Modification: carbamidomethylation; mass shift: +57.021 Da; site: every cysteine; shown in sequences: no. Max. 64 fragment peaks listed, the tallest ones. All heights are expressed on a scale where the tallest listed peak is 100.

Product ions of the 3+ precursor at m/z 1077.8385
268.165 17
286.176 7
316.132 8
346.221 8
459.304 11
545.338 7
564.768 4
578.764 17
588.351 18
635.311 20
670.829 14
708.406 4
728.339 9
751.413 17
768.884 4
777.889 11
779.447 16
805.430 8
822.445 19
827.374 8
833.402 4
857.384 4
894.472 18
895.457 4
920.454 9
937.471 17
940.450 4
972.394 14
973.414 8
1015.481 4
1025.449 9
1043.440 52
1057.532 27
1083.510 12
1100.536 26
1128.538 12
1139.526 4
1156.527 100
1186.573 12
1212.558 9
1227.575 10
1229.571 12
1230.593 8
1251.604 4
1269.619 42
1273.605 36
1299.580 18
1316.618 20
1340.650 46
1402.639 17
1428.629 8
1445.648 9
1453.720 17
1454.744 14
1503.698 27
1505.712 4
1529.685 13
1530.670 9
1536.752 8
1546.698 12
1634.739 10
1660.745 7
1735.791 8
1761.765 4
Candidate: SELGGHFEDAIIALTMTESEYDAYELK[+43.0058]R
Estimated confidence: fairly confident, 90%
Matched intensity: 71%; Cleavages seen: 20 of 27; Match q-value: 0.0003; Source protein: Annexin (DPMN_025094, A0A9D4LQG7); Location: 314-341; Neutral mass: 3230.494 Da
Assignments:
- 1156.527: b11
- 1043.440: b10
- 1340.650: b13
- 1269.619: b12
- 1100.536: y8
- 635.311: b12++
- 1316.618: y10
- 822.445: y6
- 588.351: y4
- 1299.580: y10-NH3
- 268.165: internal ALT-H2O
- 937.471: y7
- 751.413: y5
- 1453.720: b14
- 578.764: b11++
- 972.394: b9
- 670.829: b13++
- 1529.685: y12-NH3
- 1083.510: y8-NH3
- 1546.698: y12
- 1128.538: a11
- 1229.571: y9
- 777.889: b15++
- 459.304: y3
- 920.454: y7-NH3
- 1212.558: y9-NH3
- 728.339: b7
- 1025.449: b10-H2O
- 1445.648: y11
- 1428.629: y11-NH3
- 1536.752: b15-H2O
- 346.221: y2
- 805.430: y6-NH3
- 286.176: internal ALT
- 1660.745: y13-NH3
- 768.884: b15-H2O++
- 1761.765: y14-NH3
- 857.384: b8
- 1251.604: b12-H2O

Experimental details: Origin (species): Dreissena polymorpha. Proteolytic enzyme: trypsin. Acquisition was done on Q Exactive.